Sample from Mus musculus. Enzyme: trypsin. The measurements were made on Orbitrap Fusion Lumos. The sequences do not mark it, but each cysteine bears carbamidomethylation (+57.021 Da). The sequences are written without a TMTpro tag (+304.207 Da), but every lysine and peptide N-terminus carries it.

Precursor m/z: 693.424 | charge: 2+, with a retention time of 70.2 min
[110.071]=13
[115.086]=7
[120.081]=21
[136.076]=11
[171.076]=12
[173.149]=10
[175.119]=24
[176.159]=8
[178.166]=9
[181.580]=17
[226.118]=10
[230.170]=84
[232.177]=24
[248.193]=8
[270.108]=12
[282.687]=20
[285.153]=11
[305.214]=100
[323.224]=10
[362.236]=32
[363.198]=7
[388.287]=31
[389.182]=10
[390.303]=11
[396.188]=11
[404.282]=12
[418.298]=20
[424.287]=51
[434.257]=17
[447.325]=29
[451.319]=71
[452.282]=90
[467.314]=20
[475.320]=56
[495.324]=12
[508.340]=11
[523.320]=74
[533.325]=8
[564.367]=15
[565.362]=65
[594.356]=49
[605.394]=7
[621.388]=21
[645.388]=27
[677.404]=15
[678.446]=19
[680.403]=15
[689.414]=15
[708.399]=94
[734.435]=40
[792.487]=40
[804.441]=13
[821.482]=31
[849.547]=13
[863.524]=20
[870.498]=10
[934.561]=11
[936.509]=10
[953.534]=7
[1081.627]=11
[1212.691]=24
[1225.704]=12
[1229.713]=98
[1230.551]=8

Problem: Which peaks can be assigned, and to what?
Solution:
451.319 y1 +K
565.362 y2 +N
678.446 y3 +I
792.487 y4 +N
863.524 y5 +A
934.561 y6 +A
452.282 b1 +F
523.320 b2 +A
594.356 b3 +A
708.399 b4 +N
821.482 b5 +I
424.287 a1
495.324 a2
680.403 a4
120.081 imm. F
305.214 whole tag

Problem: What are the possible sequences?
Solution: FAANINK (0.99)

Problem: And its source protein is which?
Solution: Aspartate--tRNA ligase, cytoplasmic (Dars1, Q922B2), residues 104 to 110.